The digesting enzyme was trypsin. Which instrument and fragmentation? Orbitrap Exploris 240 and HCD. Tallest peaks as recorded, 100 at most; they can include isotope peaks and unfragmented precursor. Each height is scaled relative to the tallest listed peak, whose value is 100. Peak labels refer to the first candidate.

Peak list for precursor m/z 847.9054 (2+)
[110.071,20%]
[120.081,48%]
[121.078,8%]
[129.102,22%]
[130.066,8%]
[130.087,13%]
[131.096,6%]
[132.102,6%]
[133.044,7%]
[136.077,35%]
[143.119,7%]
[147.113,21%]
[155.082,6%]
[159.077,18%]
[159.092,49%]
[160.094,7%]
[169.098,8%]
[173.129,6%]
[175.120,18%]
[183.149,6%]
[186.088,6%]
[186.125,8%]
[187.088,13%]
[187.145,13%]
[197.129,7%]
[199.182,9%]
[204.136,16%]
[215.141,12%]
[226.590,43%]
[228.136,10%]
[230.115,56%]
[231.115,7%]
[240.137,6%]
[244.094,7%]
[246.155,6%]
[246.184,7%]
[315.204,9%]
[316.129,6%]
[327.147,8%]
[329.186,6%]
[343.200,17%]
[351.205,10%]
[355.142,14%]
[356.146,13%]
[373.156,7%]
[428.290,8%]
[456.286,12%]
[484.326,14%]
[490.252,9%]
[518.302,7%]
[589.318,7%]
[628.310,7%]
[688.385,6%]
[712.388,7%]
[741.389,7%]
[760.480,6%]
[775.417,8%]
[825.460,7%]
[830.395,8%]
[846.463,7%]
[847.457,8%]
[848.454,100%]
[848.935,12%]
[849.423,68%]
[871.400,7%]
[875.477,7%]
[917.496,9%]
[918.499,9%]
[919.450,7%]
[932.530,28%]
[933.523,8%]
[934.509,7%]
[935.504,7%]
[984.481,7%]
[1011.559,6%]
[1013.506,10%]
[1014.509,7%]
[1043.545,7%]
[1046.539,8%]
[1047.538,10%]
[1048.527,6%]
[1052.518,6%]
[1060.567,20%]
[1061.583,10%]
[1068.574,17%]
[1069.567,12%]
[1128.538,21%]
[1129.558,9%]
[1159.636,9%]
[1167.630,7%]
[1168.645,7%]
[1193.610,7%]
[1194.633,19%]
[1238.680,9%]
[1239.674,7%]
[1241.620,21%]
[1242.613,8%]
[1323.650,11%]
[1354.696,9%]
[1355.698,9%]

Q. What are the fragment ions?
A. y_1 +K at 147.113, y_2 +V at 246.184, y_4 +ED at 490.252, y_5 +V at 589.318, y_6 +V at 688.385, y_7 +S at 775.417, y_9 +AA at 917.496, y_10 +E at 1046.539, y_11 +F at 1193.610, b_3 +EGW at 373.156, y_1-H2O at 129.102, y_1-NH3 at 130.087, y_3-H2O at 343.200, b_3-H2O at 355.142, a_2 at 159.077, internal AAS at 230.115, F immonium at 120.081, W immonium at 159.092, W immonium iso1 at 160.094, internal AAS iso1 at 231.115, y_9 iso1 at 918.499, y_10 iso1 at 1047.538

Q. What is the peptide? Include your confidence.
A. EGWEFEAASVVEDVK, probability 99%

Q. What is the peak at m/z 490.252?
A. m/z 490.252 is y_4: the last 4 residues (EDVK), charge 1+.

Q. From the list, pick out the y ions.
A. y1, y2, y4, y5, y6, y7, y9, y10 and y11.

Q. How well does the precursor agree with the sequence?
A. Calculation gives m/z 847.8990, hence an error of +7.5 ppm.

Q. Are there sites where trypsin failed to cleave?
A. No site was missed.